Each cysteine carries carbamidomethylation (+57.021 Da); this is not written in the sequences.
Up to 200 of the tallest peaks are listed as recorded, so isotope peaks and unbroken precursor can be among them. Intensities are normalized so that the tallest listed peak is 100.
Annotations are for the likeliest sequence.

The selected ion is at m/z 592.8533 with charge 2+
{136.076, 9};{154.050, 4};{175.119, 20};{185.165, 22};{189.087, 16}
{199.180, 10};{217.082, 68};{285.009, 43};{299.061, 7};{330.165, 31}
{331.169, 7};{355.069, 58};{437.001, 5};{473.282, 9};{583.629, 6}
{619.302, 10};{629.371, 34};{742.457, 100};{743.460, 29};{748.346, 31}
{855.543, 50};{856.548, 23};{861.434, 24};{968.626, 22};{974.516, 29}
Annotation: 175.119 is y1; 473.282 is y4; 629.371 is y5; 742.457 is y6; 855.543 is y7; 968.626 is y8; 217.082 is b2; 330.165 is b3; 189.087 is a2; 331.169 is b3 isotope; 743.460 is y6 isotope; 856.548 is y7 isotope
Candidate peptides: {"SELIIK[+27.9949]NALR": "90%"}
Mods: formylation on K6 | Calculated mass: 1183.6925 Da | Error: -0.4 ppm | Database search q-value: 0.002

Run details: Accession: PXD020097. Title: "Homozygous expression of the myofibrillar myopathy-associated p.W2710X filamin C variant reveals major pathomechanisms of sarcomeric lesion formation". The sample originates from Mus musculus. Recorded for this sample: material: soleus muscle fiber sarcoplasm, laser-microdissected; extract: tryptic digest. The protease here was trypsin. Acquisition was done on Q Exactive.